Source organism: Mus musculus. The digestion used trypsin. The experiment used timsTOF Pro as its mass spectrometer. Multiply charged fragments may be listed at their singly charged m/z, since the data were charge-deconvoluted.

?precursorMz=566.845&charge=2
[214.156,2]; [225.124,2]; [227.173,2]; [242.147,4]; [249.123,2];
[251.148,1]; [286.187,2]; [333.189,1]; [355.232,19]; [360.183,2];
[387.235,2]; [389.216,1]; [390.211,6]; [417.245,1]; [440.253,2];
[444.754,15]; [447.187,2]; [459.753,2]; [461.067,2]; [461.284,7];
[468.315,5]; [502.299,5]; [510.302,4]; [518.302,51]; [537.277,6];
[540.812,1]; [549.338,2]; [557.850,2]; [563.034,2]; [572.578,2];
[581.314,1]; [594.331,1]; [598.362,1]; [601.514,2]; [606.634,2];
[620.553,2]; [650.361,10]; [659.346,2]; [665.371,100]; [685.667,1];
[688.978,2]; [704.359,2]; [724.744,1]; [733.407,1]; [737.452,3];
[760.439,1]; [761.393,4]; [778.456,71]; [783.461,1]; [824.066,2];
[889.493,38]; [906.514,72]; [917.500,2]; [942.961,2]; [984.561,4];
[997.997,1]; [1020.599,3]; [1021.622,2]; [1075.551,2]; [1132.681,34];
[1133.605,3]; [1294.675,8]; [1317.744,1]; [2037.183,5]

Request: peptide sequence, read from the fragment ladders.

Given a precursor m/z of 566.845 and a charge of 2+, the neutral mass equals 1131.675 Da.

y series, C-terminal end first, starting from the mass of water plus a proton (19.018):
y? 461.284: +442.266 = unidentified residues
y? 518.302: +57.018 = G
y? 665.371: +147.069 = F
y? 778.456: +113.085 = L/I
y? 906.514: +128.058 = Q
Mass difference, last y ion to MH+: 226.17 = maybe L/I + L/I

Starting from a proton (1.007), the b series reads from the N-terminus:
b2 227.173: +226.166 = maybe L/I + L/I
b3 355.232: +128.059 = Q
b4 468.315: +113.083 = L/I

Putting the steps together: [gap 226.166]QLFG[gap 442.266]. This is not a full sequence. L is written for L/I.

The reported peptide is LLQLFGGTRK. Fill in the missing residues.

- LL: calculated 226.168, observed 226.166
- GTRK: calculated 442.265, observed 442.266
Its calculated mass is 1131.676 Da, and the precursor gives 1131.675.

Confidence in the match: 99%
Fragment annotation:
y6+	665.37
y8+	906.51
y7+	778.46
y5+	518.30
y8-NH3+	889.49
precursor+	1132.68
b3+	355.23
y8-H2O++	444.75
y4+	461.28
int(LQLF)	502.30
b4+	468.32
y9++	510.30
int(LQ)	242.15
b2+	227.17
y2-NH3+	286.19
int(LQ-CO)	214.16
y3-NH3+	387.24
y7-H2O+	760.44
y6++	333.19
b5-NH3+	598.36
int(QLF)	389.22